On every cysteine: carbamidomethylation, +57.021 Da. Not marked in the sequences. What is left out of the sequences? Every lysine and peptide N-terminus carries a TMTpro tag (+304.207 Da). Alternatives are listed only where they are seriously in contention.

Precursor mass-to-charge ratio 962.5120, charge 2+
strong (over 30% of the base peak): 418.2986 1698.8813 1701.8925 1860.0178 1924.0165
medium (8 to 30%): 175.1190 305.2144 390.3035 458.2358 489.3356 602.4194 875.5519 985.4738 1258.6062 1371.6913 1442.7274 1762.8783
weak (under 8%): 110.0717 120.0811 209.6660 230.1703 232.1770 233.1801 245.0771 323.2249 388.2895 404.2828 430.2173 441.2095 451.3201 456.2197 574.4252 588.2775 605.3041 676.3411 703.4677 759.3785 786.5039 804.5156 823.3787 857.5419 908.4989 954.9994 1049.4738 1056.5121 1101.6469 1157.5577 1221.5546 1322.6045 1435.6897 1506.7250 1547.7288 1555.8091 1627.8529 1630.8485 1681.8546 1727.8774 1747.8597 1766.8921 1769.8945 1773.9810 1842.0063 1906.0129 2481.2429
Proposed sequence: IAITTAPEM[Oxidation]AFPGER
Est. probability: 99%
Other possibilities: none in contention
PTMs: oxidation on M9 | Theoretical neutral mass: 1923.0096 Da | Precursor mass error: -0.1 ppm | Cleavages seen: 11 of 14 | Protein's organism: Python bivittatus | Order not fixed by the main ion series: P7-E8, P12-E14
Fragment ions: imm. F = 120.0811, y1 = 175.1190, tag ion = 305.2144, a1 = 390.3035, b1 = 418.2986, y4-NH3 = 441.2095, y4 = 458.2358, b2 = 489.3356, a3 = 574.4252, y5-NH3 = 588.2775, b3 = 602.4194, y5 = 605.3041, y6 = 676.3411, b4 = 703.4677, y7-CH4SO = 759.3785, b5-H2O = 786.5039, b5 = 804.5156, y7 = 823.3787, b6-H2O = 857.5419, b6 = 875.5519, y9-CH4SO = 985.4738, y9 = 1049.4738, y10-CH4SO = 1056.5121, b8 = 1101.6469, y11-CH4SO = 1157.5577, y11 = 1221.5546, y12-CH4SO = 1258.6062, y12 = 1322.6045, y13-CH4SO = 1371.6913, y13 = 1435.6897, y14-CH4SO = 1442.7274, y14 = 1506.7250, precursor = 1924.0165

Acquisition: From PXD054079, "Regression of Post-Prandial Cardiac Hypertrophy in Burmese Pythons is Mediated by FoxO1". Organism of origin: Python bivittatus. Enzymatic digestion was performed using trypsin. The mass spectrometer was Q Exactive HF-X. Note that fragments of known charge are reported as if singly charged.